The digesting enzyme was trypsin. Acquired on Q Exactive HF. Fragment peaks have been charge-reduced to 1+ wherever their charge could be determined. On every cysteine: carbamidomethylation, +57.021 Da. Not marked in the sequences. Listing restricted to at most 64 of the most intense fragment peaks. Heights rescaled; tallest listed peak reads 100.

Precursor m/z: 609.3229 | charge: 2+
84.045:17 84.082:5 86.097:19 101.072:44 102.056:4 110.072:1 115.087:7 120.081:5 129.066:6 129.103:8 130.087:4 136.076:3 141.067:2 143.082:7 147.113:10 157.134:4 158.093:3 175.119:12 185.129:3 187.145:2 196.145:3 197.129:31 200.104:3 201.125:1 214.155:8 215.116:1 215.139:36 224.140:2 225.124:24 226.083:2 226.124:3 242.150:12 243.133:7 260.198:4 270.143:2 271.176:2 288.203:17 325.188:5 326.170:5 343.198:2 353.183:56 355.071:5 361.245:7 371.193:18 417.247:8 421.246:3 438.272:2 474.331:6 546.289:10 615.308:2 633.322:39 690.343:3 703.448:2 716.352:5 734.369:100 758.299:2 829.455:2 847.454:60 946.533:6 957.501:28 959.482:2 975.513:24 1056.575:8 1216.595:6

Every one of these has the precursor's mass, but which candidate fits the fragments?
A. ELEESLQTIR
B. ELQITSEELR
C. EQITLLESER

B, peptide ELQITSEELR.

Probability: 99%
Interpreted peaks: 84.045 [imm E-H2O] | 86.097 [imm L/I] | 101.072 [imm Q] | 102.056 [a_1] | 158.093 [y_1-NH3] | 175.119 [y_1] | 214.155 [int. LQ-CO] | 215.139 [a_2] | 225.124 [b_2-H2O] | 242.150 [int. LQ] | 243.133 [b_2] | 271.176 [y_2-NH3] | 288.203 [y_2] | 343.198 [a_3] | 353.183 [b_3-H2O] | 371.193 [b_3] | 417.247 [y_3] | 546.289 [y_4] | 615.308 [y_5-H2O] | 633.322 [y_5] | 716.352 [y_6-H2O] | 734.369 [y_6] | 847.454 [y_7] | 957.501 [y_8-H2O] | 975.513 [y_8]